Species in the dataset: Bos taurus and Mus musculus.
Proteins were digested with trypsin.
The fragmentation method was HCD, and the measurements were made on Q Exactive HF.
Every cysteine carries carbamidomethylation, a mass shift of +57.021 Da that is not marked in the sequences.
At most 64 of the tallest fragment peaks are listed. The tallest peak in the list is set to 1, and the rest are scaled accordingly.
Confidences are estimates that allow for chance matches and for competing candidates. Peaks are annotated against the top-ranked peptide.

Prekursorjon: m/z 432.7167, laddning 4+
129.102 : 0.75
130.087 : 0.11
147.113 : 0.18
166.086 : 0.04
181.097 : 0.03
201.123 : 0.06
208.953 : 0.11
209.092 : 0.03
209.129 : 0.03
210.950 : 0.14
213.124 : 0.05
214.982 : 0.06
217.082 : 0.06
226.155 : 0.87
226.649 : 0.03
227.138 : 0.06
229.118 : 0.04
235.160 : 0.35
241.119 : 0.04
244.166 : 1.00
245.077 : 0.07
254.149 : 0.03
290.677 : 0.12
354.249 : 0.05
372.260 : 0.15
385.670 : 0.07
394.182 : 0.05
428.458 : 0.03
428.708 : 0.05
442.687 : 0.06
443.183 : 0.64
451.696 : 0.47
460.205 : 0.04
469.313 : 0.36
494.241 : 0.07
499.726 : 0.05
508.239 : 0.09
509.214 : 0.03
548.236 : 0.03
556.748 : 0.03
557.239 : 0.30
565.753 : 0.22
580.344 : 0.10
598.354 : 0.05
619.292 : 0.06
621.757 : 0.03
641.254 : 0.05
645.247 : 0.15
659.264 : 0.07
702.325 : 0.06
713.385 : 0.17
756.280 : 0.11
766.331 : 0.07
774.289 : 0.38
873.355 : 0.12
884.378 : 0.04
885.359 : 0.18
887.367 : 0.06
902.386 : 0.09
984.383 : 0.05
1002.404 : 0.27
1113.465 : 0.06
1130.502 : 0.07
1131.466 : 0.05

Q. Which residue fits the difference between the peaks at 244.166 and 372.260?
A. That is a gap of 128.094, so it matches lysine (K) (residue mass 128.095).

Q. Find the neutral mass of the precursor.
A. From (m/z − 1.00728) × 4 we get 1726.838 Da.

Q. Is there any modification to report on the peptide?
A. None to report.

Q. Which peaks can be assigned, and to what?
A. 129.102 [y1-18]; 130.087 [y1-17]; 147.113 [y1]; 201.123 [int DI-28]; 217.082 [int ED-28]; 226.155 [y2-18]; 226.649 [y4-17^2]; 227.138 [y2-17]; 229.118 [int DI]; 235.160 [y4^2]; 241.119 [b2-17]; 244.166 [y2]; 245.077 [int ED]; 290.677 [y5-18^2]; 354.249 [y3-18]; 372.260 [y3]; 385.670 [b6-17^2]; 394.182 [b6^2]; 428.458 [parent-17^4]; 428.708 [parent-17^4 iso1]; 442.687 [b7-18^2]; 443.183 [b7-17^2]; 451.696 [b7^2]; 469.313 [y4]; 499.726 [b8-17^2]; 508.239 [b8^2]; 556.748 [b9-18^2]; 557.239 [b9-17^2]; 565.753 [b9^2]; 580.344 [y5-18]; 598.354 [y5]; 621.757 [b10-17^2]; 713.385 [y6]; 884.378 [b7-18]; 885.359 [b7-17]; 902.386 [b7]; 1113.465 [b9-17]; 1130.502 [b9]

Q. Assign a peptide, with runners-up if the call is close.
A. KEEREDDIDEPKPK
Probability: 99%
Also possible: none in contention

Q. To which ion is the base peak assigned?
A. The annotation at m/z 244.166 is y2, which stands for the last 2 residues (PK), charge 1+.

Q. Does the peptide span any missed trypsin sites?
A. 2 found, after K1 and R4.